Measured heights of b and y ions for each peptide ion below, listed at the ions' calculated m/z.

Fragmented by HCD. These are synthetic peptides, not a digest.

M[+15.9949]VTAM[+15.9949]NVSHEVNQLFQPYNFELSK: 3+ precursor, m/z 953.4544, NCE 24
997.499 <100> y8
737.327 <53> b13(2+)
793.869 <43> b14(2+)
1272.626 <34> y10
1125.557 <21> y9
247.111 <16> b2
867.403 <16> b15(2+)
673.297 <15> b12(2+)
1231.545 <12> b11
1306.626 <12> y22(2+)
499.253 <10> y8(2+)
616.276 <9> b11(2+)
566.742 <9> b10(2+)
234.145 <9> y2
1385.710 <8> y11
348.159 <7> b3
623.340 <6> y5
931.432 <5> b16(2+)
347.229 <5> y3
1586.730 <4> b14
1345.588 <4> b12
1132.476 <4> b10

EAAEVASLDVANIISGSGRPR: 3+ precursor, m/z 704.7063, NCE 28
806.942 <100> y16(2+)
771.423 <45> y15(2+)
856.476 <38> y17(2+)
727.907 <12> y14(2+)
956.516 <12> y19(2+)
201.087 <10> b2
920.997 <10> y18(2+)
671.365 <10> y13(2+)
401.167 <7> b4
613.852 <6> y12(2+)
272.124 <5> b3
829.464 <4> y8
500.235 <4> b5
175.119 <2> y1
564.318 <2> y11(2+)

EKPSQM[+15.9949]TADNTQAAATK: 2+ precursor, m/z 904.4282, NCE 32
775.859 <100> y15(2+)
248.160 <34> y2
919.448 <31> y9
319.198 <28> y3
390.235 <27> y4
461.272 <19> y5
990.485 <18> y10
1238.568 <17> y12
804.421 <16> y8
1091.533 <15> y11
147.113 <13> y1
709.814 <11> b13(2+)
674.296 <9> b12(2+)
1453.659 <9> y14

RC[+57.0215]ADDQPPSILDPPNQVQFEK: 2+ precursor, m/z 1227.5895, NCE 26
1086.558 <100> y9
1368.621 <90> b12
618.230 <20> b5
746.289 <7> b6
1253.594 <5> b11
503.203 <4> b4
551.282 <4> y4
1140.510 <4> b10
1708.891 <3> y15
1069.524 <3> y19(2+)
1836.949 <3> y16
1154.537 <2> b20(2+)
1903.897 <2> b17
843.341 <2> b7
1201.585 <2> y10
423.224 <2> y3
1951.976 <2> y17
952.452 <1> b17(2+)
1314.669 <1> y11
650.351 <1> y5
989.505 <1> y8
1016.481 <1> b18(2+)
147.113 <1> y1

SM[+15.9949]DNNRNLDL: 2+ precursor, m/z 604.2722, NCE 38
973.470 <100> y8
858.443 <47> y7
848.332 <40> b7
235.075 <39> b2
247.129 <38> y2
132.102 <34> y1
744.400 <25> y6
630.357 <19> y5
734.289 <14> b6
350.102 <11> b3
1076.443 <9> b9
424.669 <8> b7(2+)
961.416 <6> b8
367.648 <6> b6(2+)

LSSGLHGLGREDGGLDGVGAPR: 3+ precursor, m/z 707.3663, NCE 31
763.390 <100> y16(2+)
831.919 <62> y17(2+)
556.320 <31> y6
960.488 <27> y20(2+)
678.337 <19> y14(2+)
898.474 <18> y10
916.972 <16> y19(2+)
554.299 <15> b11(2+)
611.812 <15> b12(2+)
1004.004 <15> y21(2+)
201.123 <14> b2
734.879 <13> y15(2+)
671.347 <13> y7
782.889 <12> b16(2+)
595.320 <11> b6
345.177 <10> b4
400.230 <10> y4
888.461 <8> y18(2+)
175.119 <7> y1
811.400 <7> b17(2+)
841.453 <6> y9
652.341 <6> b7
924.964 <4> b20(2+)
889.445 <4> b19(2+)
668.834 <4> b14(2+)
458.261 <4> b5
725.376 <4> b15(2+)
272.172 <3> y2
640.323 <2> b13(2+)
649.826 <2> y13(2+)
489.778 <2> b10(2+)

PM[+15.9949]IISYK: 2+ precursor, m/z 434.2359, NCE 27
623.376 <100> y5
245.095 <89> b2
770.412 <65> y6
147.113 <64> y1
397.208 <51> y3
358.180 <44> b3
510.292 <37> y4
310.176 <26> y2
558.296 <22> b5
471.264 <19> b4
721.359 <2> b6
255.650 <1> y4(2+)

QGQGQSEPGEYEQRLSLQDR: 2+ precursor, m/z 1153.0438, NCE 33
175.119 <100> y1
795.897 <99> y13(2+)
715.301 <15> b7
1015.564 <15> y8
618.321 <13> y5
654.339 <10> y10(2+)
1307.670 <6> y10
418.204 <6> y3
371.167 <6> b4
903.935 <5> y15(2+)
996.474 <5> y17(2+)
731.405 <5> y6
860.418 <5> y14(2+)
314.146 <4> b3

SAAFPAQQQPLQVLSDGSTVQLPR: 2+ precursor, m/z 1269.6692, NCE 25
1081.582 <100> y20(2+)
1609.891 <51> y15
929.448 <46> b9
272.172 <41> y2
1059.543 <31> y10
1172.627 <26> y11
513.314 <25> y4
857.484 <23> y8
1271.695 <19> y12
1155.116 <18> y21(2+)
385.256 <18> y3
801.389 <16> b8
1737.949 <15> y16
230.114 <14> b3
972.511 <11> y9
673.330 <9> b7
1399.754 <9> y13
377.182 <9> b4
1479.795 <9> b14
1366.711 <9> b13
713.430 <7> y6
1190.635 <7> y22(2+)
1866.008 <7> y17
1267.643 <7> b12
1139.584 <5> b11
612.383 <5> y5
1681.854 <4> b16
175.119 <4> y1
805.449 <3> y15(2+)

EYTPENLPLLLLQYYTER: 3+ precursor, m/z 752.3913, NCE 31
859.394 <100> y6
731.336 <95> y5
972.479 <63> y7
568.273 <49> y4
1085.563 <27> y8
175.119 <26> y1
405.209 <21> y3
293.113 <11> b2
304.162 <10> y2
1198.647 <10> y9
1170.604 <9> b10
847.383 <9> b7
1057.520 <6> b9
944.436 <3> b8
1408.783 <3> y11
394.161 <2> b3